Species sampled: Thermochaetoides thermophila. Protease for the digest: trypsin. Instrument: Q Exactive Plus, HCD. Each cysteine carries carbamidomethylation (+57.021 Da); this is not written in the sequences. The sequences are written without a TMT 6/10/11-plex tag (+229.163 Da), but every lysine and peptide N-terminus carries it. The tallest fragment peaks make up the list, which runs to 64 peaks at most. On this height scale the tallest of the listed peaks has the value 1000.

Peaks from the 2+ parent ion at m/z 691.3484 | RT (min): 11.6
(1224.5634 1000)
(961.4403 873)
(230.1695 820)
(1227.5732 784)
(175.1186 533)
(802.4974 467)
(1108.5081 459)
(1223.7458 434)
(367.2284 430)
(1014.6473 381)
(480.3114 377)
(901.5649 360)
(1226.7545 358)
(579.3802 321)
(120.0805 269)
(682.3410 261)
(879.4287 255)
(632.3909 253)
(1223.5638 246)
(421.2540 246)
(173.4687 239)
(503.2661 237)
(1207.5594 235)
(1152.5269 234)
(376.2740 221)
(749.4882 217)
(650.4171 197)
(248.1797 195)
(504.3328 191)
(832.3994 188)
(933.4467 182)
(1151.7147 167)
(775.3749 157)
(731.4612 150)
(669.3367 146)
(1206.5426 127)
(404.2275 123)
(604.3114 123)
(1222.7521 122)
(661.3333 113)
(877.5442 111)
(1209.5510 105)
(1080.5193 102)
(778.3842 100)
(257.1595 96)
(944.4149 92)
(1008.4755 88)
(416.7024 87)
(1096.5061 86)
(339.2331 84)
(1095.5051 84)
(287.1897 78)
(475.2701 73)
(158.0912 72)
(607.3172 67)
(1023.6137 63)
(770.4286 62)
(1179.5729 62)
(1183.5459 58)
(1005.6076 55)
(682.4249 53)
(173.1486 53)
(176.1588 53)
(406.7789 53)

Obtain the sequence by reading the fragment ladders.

Precursor at m/z 691.3484 and 2+, hence neutral mass 1380.682 Da.

The y ions, taken from the C-terminus, build up from water plus a proton (19.018):
y1 175.1186: +156.1008 = R
y3 421.2540: +246.1354 = maybe F + V; order not shown
y? 607.3172: +186.0632 = maybe W, or A + D, or E + G; order not shown
y? 778.3842: +171.0670 = maybe G + N; order not shown
y? 879.4287: +101.0445 = T
y? 1008.4755: +129.0468 = E
y? 1095.5051: +87.0296 = S
MH+ minus the last y ion: 286.18 = G with the terminal +229.16

The b-ion series, read from the N-terminus, with a start of 1.007 (one proton):
b1 287.1897: +286.1824 = G with the terminal +229.16
b3 503.2661: +216.0764 = maybe D + T, or E + S; order not shown
b4 604.3114: +101.0453 = T
b5 661.3333: +57.0219 = G
b6 775.3749: +114.0416 = N
b7 832.3994: +57.0245 = G
b8 961.4403: +129.0409 = E
b9 1108.5081: +147.0678 = F
Between the last b ion and the whole peptide (MH+ - H2O): 255.17 = maybe R + V; order not shown

Between the cleavages of b 1108.5081 and y 175.1186, by the precursor mass: 99.07 = V

Peptide matched to the spectrum: GSETGNGEFVR, computed mass 1380.684 Da.

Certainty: 99%
Peak assignments: b8 = 961.4403, tag ion = 230.1695, y1 = 175.1186, b9 = 1108.5081, immonium F = 120.0805, p-18^2 = 682.3410, y8 = 879.4287, y3 = 421.2540, b3 = 503.2661, b7 = 832.3994, a8 = 933.4467, b6 = 775.3749, y3-17 = 404.2275, b4 = 604.3114, b5 = 661.3333, a9 = 1080.5193, y7 = 778.3842, y2-17 = 257.1595, b8-17 = 944.4149, y9 = 1008.4755, y10+i = 1096.5061, y10 = 1095.5051, b1 = 287.1897, a3 = 475.2701, y1-17 = 158.0912, y5 = 607.3172